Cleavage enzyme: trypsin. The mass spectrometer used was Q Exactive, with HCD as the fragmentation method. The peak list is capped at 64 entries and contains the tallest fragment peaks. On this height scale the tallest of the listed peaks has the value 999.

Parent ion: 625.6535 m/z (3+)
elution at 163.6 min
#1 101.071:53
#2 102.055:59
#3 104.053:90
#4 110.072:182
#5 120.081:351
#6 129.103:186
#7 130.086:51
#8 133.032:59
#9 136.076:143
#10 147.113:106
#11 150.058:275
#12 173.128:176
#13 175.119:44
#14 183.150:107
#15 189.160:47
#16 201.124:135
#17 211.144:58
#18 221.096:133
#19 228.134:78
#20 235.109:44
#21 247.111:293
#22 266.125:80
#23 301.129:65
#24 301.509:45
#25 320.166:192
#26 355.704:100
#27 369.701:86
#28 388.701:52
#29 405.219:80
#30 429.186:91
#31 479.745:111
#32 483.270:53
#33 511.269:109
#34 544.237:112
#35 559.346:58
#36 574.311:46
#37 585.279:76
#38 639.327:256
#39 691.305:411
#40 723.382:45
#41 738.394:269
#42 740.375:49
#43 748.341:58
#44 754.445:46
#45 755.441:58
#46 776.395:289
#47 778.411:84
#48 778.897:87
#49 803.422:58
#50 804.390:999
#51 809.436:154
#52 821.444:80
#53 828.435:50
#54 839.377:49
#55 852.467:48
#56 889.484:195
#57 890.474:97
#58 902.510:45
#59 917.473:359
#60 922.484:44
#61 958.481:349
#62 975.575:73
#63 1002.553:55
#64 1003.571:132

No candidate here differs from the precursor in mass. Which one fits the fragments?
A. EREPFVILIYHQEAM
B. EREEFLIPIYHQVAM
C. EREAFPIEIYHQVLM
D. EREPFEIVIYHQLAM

Pick B, EREEFLIPIYHQVAM. Count the b and y ions that match: 2 for A, 11 for B, 1 for C and 2 for D.

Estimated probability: 99%
Interpreted peaks: 150.058 (y1 +M), 221.096 (y2 +A), 320.166 (y3 +V), 585.279 (y5 +HQ), 748.341 (y6 +Y), 958.481 (y8 +PI), 479.745 (y8^2+), 544.237 (b4), 691.305 (b5 +F), 804.390 (b6 +L), 917.473 (b7 +I), 102.055 (a1), 776.395 (a6), 889.484 (a7), 183.150 (int IP-CO), 211.144 (int IP), 228.134 (int QV), 266.125 (int HQ), 301.129 (int YH), 429.186 (int YHQ), 511.269 (int PIYH), 639.327 (int PIYHQ), 738.394 (int PIYHQV), 101.071 (imm Q), 104.053 (imm M), 110.072 (imm H), 120.081 (imm F), 136.076 (imm Y)